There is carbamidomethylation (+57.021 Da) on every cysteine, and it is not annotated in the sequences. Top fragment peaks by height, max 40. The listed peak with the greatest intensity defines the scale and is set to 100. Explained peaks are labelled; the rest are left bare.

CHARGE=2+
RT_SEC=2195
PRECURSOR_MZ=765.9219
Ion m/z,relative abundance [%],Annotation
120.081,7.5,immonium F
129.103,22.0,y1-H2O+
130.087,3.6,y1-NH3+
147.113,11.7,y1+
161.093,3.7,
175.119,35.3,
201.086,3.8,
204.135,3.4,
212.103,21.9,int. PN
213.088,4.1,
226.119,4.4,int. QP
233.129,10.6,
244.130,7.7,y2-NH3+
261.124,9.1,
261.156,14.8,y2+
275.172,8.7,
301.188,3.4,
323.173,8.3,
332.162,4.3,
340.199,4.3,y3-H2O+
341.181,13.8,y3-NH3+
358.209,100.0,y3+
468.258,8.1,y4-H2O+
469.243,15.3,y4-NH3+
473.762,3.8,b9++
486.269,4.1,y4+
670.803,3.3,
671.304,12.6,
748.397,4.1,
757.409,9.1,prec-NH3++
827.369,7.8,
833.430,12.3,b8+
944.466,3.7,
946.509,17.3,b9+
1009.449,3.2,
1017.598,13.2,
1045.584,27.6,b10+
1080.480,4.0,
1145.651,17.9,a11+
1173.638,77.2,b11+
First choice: RVSQASGFLVQPNK
Match probability: 0.90
Other contenders: none in contention
Modifications: none | Calculated monoisotopic mass: 1529.8314 Da | Precursor error: -1.4 ppm | Bonds covered: 6 of 13 | Protein match: 2-isopropylmalate synthase (leuA, A1B9A2) | Position in protein: 273-286 | Taxon: Paracoccus denitrificans | Residues whose order the peaks leave open: R1-F8

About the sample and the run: Derived from Paracoccus denitrificans PD1222. Recorded for this sample: strain: PD1222; material: cells; time: mid-exponential phase; extract: SDS lysate, tryptic peptides (SP3). The proteins underwent trypsin digestion. What were the spectra measured on? Q Exactive.